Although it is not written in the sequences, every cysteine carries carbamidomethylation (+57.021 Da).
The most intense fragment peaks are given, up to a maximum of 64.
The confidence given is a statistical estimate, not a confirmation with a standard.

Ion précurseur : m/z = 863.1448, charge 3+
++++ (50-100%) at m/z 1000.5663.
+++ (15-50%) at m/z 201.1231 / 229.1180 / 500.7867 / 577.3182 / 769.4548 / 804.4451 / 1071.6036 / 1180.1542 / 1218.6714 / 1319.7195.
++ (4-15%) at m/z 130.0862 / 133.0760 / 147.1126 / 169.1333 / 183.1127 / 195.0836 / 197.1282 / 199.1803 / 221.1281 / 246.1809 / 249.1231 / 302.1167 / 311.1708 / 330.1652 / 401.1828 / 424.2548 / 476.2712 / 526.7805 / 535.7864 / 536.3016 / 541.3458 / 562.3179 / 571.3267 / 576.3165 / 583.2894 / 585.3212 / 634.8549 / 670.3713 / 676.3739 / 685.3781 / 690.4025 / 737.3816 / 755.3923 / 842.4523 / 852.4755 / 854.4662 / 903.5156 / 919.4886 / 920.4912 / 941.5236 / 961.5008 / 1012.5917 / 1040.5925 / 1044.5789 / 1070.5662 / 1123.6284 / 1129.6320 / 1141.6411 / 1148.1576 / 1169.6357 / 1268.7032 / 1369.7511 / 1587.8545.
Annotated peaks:
| m/z | ion |
|---|---|
| 147.1126 | y1 +K |
| 246.1809 | y2 +V |
| 476.2712 | y4 +TE |
| 577.3182 | y5 +T |
| 690.4025 | y6 +I |
| 804.4451 | y7 +N |
| 903.5156 | y8 +V |
| 1000.5663 | y9 +P |
| 500.7867 | y9^2 |
| 1071.6036 | y10 +A |
| 536.3016 | y10^2 |
| 1218.6714 | y11 +F |
| 1319.7195 | y12 +T |
| 1044.5789 | y19^2 |
| 1129.6320 | y21^2 +GI |
| 1180.1542 | y22^2 +T |
| 229.1180 | b2 +VE |
| 330.1652 | b3 +T |
| 769.4548 | b7 |
| 1070.5662 | b10 +PGM[+15.9949] |
| 535.7864 | b10^2 |
| 1169.6357 | b11 +V |
| 585.3212 | b11^2 |
| 1268.7032 | b12 +V |
| 634.8549 | b12^2 |
| 1369.7511 | b13 +T |
| 685.3781 | b13^2 |
| 1587.8545 | b15 +FA |
| 130.0862 | y1-NH3 |
| 1148.1576 | y22-CH4SO^2 |
| 526.7805 | b10-H2O^2 |
| 576.3165 | b11-H2O^2 |
| 676.3739 | b13-H2O^2 |
| 201.1231 | a2 |
| 1141.6411 | a11 |
| 169.1333 | internal PV-CO |
| 197.1282 | internal PV |
| 221.1281 | internal TF-CO |
| 249.1231 | internal TF |
| 302.1167 | internal PGM[+15.9949] |
| 311.1708 | internal PVN |
| 401.1828 | internal PGM[+15.9949]V |
| 424.2548 | internal PVNI |
Likeliest peptide: VETGILRPGM[+15.9949]VVTFAPVNITTEVK
Posterior probability: 0.98
Chemical formula: C116H195N29O35S | Theoretical neutral mass: 2586.4091 Da | Cleavages seen: 17 of 23 | Protein match: Elongation factor 1-alpha 2 (Eef1a2, P62631) | Taxon: Mus musculus

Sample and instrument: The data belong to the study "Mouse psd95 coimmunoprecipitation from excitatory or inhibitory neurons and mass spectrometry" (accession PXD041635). Biological source: Mus musculus. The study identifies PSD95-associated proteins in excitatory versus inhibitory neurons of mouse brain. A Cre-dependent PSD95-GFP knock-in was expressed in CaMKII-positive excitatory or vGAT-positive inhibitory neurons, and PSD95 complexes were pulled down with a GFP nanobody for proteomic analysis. The digest was prepared with trypsin. Setup: LTQ, HCD.